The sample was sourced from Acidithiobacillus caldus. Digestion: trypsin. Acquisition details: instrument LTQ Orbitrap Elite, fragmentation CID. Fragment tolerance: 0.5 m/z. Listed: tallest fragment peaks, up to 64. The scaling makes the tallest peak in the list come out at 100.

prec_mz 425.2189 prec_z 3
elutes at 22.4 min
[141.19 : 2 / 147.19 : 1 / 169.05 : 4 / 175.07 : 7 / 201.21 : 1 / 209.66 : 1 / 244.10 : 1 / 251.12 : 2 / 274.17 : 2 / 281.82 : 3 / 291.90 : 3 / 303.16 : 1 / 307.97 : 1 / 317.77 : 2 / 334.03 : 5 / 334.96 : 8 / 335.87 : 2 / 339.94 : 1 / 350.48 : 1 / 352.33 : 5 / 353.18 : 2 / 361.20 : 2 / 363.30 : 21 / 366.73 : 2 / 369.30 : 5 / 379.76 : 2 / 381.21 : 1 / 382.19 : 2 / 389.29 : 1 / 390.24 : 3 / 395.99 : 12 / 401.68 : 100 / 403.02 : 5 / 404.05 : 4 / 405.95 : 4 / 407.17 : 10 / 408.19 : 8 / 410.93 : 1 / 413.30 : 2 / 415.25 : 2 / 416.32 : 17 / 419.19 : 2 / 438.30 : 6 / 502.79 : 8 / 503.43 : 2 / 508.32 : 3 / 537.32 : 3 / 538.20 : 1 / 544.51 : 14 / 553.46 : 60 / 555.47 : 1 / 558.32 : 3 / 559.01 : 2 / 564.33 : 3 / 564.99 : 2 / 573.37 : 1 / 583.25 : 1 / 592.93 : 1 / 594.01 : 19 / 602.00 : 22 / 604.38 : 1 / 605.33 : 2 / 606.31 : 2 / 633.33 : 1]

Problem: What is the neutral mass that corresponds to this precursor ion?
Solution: The expression (m/z − 1.00728) × 3 evaluates to 1272.635 Da.

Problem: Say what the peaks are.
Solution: y8++ 438.30 | y9++ 502.79 | y10++ 553.46 | y11++ 602.00 | y11+++ 401.68 | b2 169.05 | b11++ 564.33 | y10-H2O++ 544.51

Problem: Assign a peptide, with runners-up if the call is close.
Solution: APTEAVTADRDK (0.99)

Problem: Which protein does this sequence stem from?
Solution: GlutamylGlutaminyl-tRNA synthetase (BAE30_15660, A0A1E7YRR3), residues 369 to 380; number of other genes with the same peptide: 1.

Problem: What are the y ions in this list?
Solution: y8, y9, y10 and y11.

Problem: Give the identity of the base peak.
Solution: m/z 401.68: y11+++, the last 11 residues (PTEAVTADRDK), charge 3+.

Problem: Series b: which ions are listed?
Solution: b2 and b11.